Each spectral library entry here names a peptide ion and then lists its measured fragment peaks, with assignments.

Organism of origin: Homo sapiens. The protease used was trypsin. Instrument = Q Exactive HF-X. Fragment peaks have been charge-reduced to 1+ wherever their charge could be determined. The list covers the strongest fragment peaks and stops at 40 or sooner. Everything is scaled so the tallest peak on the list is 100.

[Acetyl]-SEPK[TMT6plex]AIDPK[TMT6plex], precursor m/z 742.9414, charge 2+
102.055;8[a1+] 110.072;9 136.076;26
156.124;6 173.150;8 175.119;10
180.114;9 205.098;7 208.109;32
209.093;10 223.108;24 230.171;87[whole tag]
295.141;6 296.125;11 348.156;6
376.277;33[y1+] 431.194;20 458.205;12
459.188;7 473.330;100[y2+] 529.279;10
553.347;8 713.405;7[b4+] 725.490;20
733.940;23[prec-H2O++] 754.469;17[y5-H2O+] 784.443;9[b5+]
893.580;31 910.607;94 1009.675;15
1012.555;35[b7+] 1172.739;7 1226.792;15[y7+]
1259.771;22 1310.732;17 1312.739;15
1330.764;7 1356.824;17 1449.848;10
1467.861;57
Probability correct: 99%